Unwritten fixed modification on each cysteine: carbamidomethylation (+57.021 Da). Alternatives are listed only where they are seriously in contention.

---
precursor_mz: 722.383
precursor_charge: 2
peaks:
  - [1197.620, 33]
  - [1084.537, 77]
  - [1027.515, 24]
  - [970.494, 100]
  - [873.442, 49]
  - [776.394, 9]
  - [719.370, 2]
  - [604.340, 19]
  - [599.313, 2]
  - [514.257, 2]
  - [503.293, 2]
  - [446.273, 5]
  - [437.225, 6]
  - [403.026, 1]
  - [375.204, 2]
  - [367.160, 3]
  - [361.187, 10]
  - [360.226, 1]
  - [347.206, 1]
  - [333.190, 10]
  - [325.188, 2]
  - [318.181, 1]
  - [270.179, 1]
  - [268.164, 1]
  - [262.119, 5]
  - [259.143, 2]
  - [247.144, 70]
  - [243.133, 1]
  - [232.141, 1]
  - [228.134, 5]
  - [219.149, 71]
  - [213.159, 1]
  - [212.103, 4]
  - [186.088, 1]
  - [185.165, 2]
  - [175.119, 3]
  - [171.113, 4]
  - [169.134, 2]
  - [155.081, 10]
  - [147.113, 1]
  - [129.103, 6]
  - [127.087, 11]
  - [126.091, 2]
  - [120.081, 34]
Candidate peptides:
* FVIGGPPGDTGLTGR - 99%
Modifications: none
Molecular formula: C64H102N18O20
Explained intensity: 94%
Observed mass: 1442.751 Da
Ion assignments:
imm(F): 120.08
internal GP-CO: 127.09
internal GP: 155.08
internal IG: 171.11
y(1): 175.12
internal VI-CO: 185.17
internal GGP: 212.10
internal VI: 213.16
a(2): 219.15
internal IGG: 228.13
y(2): 232.14
b(2): 247.14
internal VIG: 270.18
internal IGGP: 325.19
y(3): 333.19
b(3): 360.23
internal PPGD: 367.16
y(9)²⁺: 437.23
y(4): 446.27
y(5): 503.29
y(11)²⁺: 514.26
y(13)²⁺: 599.31
y(6): 604.34
y(7): 719.37
y(8): 776.39
y(9): 873.44
y(10): 970.49
y(11): 1027.52
y(12): 1084.54
y(13): 1197.62

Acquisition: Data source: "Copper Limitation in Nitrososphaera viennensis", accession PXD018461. The specimen is from Nitrososphaera viennensis EN76. Proteins were cut into peptides with trypsin. Data acquired on Q Exactive Plus. Fragment peaks have been charge-reduced to 1+ wherever their charge could be determined.